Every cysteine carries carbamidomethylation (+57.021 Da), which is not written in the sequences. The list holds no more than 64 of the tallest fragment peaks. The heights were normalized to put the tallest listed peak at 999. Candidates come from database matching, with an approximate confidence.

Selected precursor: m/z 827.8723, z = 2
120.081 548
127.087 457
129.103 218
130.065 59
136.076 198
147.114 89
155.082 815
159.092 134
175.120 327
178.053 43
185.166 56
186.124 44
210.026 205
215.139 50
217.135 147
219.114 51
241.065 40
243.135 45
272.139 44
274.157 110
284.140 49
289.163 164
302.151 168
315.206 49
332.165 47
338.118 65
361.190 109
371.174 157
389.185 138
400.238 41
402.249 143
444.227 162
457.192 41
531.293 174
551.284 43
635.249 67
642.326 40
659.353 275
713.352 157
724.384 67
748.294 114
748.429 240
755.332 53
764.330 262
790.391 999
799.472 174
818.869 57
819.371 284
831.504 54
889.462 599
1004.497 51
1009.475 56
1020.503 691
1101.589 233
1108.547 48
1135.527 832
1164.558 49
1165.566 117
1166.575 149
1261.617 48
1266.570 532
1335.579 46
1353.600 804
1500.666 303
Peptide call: GPFSMDMVMQEINR
P(correct): 0.99
Also possible: -
Modifications: none; Molecular formula: C69H111N19O22S3; Precursor error: -0.8 ppm; Backbone bonds with an ion: 12 of 13; Precursor neutral mass: 1653.730 Da
Peaks accounted for:
120.081 imm F
127.087 a2
155.082 b2
175.120 y1
215.139 int. EI-CO
243.135 int. EI
272.139 y2-NH3
274.157 a3
284.140 b3-H2O
289.163 y2
302.151 b3
332.165 int. PFS
361.190 a4
371.174 b4-H2O
389.185 b4
402.249 y3
531.293 y4
635.249 b6
642.326 y5-NH3
659.353 y5
790.391 y6
818.869 p-H2O²⁺
819.371 p-NH3²⁺
889.462 y7
1020.503 y8
1135.527 y9
1266.570 y10
1335.579 y11-H2O
1353.600 y11
1500.666 y12

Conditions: Proteolytic enzyme: trypsin. Instrument = Q Exactive.